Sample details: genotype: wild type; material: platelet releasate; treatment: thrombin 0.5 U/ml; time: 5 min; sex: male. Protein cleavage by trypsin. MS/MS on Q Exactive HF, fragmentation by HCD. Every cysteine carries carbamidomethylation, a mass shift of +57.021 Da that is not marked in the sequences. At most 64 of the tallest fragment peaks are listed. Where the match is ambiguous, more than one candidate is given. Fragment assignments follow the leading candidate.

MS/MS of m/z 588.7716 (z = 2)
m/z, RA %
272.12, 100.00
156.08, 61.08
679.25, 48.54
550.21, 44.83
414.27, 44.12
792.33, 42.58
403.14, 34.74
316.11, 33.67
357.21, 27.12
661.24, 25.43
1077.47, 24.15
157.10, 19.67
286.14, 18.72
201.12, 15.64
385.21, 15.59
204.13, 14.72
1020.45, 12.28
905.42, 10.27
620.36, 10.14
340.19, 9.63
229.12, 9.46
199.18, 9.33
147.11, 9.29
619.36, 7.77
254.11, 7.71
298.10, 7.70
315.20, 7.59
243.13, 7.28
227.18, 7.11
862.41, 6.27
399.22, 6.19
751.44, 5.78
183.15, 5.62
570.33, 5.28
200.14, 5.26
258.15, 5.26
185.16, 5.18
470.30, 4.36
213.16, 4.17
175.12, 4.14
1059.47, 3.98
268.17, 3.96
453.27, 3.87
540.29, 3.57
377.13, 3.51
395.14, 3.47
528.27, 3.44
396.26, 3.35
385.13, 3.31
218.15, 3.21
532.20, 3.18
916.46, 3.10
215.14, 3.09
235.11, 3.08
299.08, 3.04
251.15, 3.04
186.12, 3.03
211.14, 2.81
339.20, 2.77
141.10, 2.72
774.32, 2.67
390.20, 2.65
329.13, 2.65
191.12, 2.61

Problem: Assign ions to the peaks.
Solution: 156.08 y1 +H | 316.11 y2 +C | 403.14 y3 +S | 550.21 y4 +F | 679.25 y5 +E | 792.33 y6 +L | 905.42 y7 +L | 1020.45 y8 +D | 1077.47 y9 +G | 157.10 b2 +VG | 272.12 b3 +D | 385.21 b4 +L | 298.10 y2-H2O | 532.20 y4-H2O | 661.24 y5-H2O | 774.32 y6-H2O | 254.11 b3-H2O | 357.21 a4 | 199.18 internal LL-CO | 201.12 internal DL-CO | 215.14 internal LE-CO | 227.18 internal LL | 229.12 internal DL | 235.11 internal FS | 243.13 internal LE | 286.14 internal GDL | 377.13 internal FSC-H2O | 390.20 internal LEF | 395.14 internal FSC | 399.22 internal GDLL

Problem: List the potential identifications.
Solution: VGDLLEFSCH
How sure: confident, 99%

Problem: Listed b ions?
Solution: b2, b3 and b4.

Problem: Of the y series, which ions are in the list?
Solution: y1, y2, y3, y4, y5, y6, y7, y8 and y9.

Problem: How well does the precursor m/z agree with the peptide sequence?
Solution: The m/z calculates to 588.7713, so the error is +0.5 ppm.